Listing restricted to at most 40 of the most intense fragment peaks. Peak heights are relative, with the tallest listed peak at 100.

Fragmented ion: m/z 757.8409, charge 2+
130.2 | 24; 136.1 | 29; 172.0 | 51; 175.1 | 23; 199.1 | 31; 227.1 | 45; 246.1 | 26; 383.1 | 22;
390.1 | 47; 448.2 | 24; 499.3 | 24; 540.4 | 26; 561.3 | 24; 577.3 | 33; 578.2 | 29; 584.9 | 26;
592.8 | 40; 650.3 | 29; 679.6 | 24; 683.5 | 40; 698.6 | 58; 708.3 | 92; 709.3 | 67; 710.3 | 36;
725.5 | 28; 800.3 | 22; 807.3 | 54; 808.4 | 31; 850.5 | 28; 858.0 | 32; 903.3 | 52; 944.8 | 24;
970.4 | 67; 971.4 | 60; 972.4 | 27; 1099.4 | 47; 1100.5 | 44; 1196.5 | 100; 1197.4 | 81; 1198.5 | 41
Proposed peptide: GNFPEYVMEIC[Carbamidomethyl]R
Confidence: 0.99
PTMs: carbamidomethylation on C11
Molecular formula: C66H99N17O20S2
Matched intensity: 39%
Protein match: Uncharacterized protein (Tery_4120, Q10X96)
Position in protein: 1240-1251
Taxon: Trichodesmium erythraeum
Order taken from the database: G1-N2, V7-M8, I10-C11
Peak labels: 136.1 (imm(Y)) | 172.0 (b2) | 175.1 (y1) | 448.2 (y3) | 577.3 (y4) | 708.3 (y5 or b6) | 807.3 (y6) | 808.4 (y6 13C) | 970.4 (y7) | 1099.4 (y8) | 1196.5 (y9) | 1197.4 (y9 13C)

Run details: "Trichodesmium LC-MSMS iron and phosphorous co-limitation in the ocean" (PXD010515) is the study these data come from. Sample origin: Trichodesmium erythraeum IMS101. The protease here was trypsin. Mass spectrometer used: Orbitrap Fusion. Fragments were measured at unit resolution, so match them within 0.5 m/z.